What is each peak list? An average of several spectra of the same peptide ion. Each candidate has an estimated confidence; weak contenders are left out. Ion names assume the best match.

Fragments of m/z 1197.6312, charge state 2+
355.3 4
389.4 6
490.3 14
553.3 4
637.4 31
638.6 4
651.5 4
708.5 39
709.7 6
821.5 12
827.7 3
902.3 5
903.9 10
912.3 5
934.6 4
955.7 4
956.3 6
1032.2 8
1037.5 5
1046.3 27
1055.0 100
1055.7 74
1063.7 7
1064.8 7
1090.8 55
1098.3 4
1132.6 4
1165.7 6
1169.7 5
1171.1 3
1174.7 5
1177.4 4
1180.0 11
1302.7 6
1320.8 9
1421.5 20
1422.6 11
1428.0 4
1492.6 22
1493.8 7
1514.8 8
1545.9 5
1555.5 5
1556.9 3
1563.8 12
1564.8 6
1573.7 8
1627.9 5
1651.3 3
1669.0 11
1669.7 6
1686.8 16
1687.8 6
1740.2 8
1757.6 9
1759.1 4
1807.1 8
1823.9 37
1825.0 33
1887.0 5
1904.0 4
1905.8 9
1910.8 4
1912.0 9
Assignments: 389.4 y3 | 490.3 y4 | 637.4 y5 | 708.5 y6 | 821.5 y7 | 934.6 y8 | 1063.7 y9 | 1320.8 y11 | 1421.5 y12 | 1492.6 y13 | 1563.8 y14 | 1823.9 y16 | 1910.8 y17 | 1055.0 y19 2+ | 1090.8 y20 2+ | 902.3 b9 | 1573.7 b15 | 1686.8 b16 | 1757.6 b17 | 1302.7 y11-H2O | 553.3 b6-H2O | 1556.9 b15-NH3 | 1669.0 b16-H2O | 1669.7 b16-NH3 | 1887.0 b18-H2O | 355.3 a4 | 903.9 y16-H2O 2+ or y16-NH3 2+ | 638.6 y5 M+1 | 1422.6 y12 M+1 | 1564.8 y14 M+1 | 1687.8 b16 M+1 | 1825.0 y16 M+1
Top hit: ITAPTSPYAATQEELLAFTTIR
Certainty: near certain
Could also be: none close
Modified residues: none | Chemical formula: C108H172N26O35 | Share of listed intensity explained: 66% | From protein: Paired amphipathic helix protein pst3 (pst3, O74755) | Protein positions: 398-419

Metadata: Taxonomy: Schizosaccharomyces pombe. Spectra were acquired by CID fragmentation. Fragment masses are of low resolution, good to about 0.5 m/z.